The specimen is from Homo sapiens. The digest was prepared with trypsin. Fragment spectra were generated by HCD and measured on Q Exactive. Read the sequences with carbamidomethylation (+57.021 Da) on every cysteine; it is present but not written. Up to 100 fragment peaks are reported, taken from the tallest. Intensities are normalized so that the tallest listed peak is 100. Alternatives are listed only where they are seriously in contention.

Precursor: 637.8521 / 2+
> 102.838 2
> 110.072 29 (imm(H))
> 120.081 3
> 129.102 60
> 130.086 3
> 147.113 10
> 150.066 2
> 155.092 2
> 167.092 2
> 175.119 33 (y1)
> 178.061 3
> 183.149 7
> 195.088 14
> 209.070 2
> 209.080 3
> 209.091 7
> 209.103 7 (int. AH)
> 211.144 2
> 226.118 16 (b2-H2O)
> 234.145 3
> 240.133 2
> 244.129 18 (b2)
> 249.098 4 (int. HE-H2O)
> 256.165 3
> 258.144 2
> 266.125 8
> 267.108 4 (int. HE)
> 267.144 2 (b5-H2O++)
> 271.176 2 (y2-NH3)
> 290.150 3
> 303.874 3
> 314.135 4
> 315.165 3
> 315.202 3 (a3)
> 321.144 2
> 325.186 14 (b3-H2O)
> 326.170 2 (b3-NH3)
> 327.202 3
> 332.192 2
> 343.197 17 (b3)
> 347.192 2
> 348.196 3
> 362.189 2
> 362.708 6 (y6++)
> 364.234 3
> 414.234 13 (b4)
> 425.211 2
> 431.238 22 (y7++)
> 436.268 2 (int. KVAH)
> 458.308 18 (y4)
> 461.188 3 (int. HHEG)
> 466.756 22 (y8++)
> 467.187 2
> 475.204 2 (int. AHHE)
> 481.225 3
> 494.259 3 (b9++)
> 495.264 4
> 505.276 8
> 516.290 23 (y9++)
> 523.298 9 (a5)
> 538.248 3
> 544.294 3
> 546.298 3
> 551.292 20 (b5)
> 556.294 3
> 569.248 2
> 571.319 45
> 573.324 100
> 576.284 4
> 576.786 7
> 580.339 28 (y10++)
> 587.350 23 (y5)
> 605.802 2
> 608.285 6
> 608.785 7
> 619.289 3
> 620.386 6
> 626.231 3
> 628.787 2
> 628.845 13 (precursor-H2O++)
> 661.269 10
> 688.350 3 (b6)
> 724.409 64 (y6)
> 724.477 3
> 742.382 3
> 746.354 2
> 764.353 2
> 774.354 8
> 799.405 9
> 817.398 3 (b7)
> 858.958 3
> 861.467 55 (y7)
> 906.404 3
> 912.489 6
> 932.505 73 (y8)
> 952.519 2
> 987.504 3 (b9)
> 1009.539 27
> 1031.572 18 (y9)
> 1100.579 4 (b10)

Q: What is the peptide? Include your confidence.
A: DKVAHHEGLIR (0.99)

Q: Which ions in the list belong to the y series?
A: y1, y4, y5, y6, y7, y8, y9 and y10.

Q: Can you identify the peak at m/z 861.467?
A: m/z 861.467, ion y7, the last 7 residues (HHEGLIR), charge 1+.

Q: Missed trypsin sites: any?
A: 1 missed: after K2.

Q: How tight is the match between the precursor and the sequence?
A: With a calculated m/z of 637.8518, the error comes to +0.4 ppm.